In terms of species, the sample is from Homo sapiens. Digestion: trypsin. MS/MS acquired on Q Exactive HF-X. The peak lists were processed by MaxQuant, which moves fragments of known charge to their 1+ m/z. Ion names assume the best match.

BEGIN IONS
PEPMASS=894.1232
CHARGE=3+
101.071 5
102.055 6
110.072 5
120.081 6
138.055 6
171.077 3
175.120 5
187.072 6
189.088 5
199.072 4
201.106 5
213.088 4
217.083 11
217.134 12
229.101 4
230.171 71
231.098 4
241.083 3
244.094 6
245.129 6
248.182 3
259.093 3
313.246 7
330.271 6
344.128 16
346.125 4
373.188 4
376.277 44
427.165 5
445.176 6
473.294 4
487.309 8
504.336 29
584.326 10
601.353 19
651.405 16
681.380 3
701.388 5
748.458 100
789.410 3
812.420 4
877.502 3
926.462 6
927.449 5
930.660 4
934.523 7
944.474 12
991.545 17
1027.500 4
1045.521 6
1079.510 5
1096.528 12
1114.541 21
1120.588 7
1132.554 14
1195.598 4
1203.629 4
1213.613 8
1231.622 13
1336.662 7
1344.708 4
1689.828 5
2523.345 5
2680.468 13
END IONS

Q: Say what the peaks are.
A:
376.277  y1 +K[TMT6plex]
504.336  y2 +Q
651.405  y3 +F
748.458  y4 +P
877.502  y5 +E
934.523  y6 +G
991.545  y7 +G
1120.588  y8 +E
1336.662  y10 +SE
926.462  y15²⁺
244.094  b2 +QD
601.353  b3 +K[TMT6plex]
944.474  b6 +PMD
1045.521  b7 +T
1132.554  b8 +S
1231.622  b9 +V
1344.708  b10 +L
1689.828  b13 +SEE
487.309  y2-NH3
584.326  b3-NH3
681.380  b4-NH3
812.420  b5-NH3
927.449  b6-NH3
1114.541  b8-H2O
1213.613  b9-H2O
101.071  a1
1203.629  a9
171.077  internal TS-H2O
187.072  internal EG
189.088  internal TS
199.072  internal DT-H2O
201.106  internal PM-CO
217.083  internal DT
217.134  internal PF-CO
229.101  internal PM
231.098  internal EE-CO
241.083  internal EE-H2O
245.129  internal PF
259.093  internal EE
344.128  internal PMD
346.125  internal SEE
373.188  internal PFQ
445.176  internal PMDT
473.294  internal DK[TMT6plex]
701.388  internal DK[TMT6plex]PM
102.055  imm E
120.081  imm F
230.171  intact tag

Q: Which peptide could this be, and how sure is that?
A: QDK[TMT6plex]PMDTSVLSEEGGEPFQK[TMT6plex] (99%)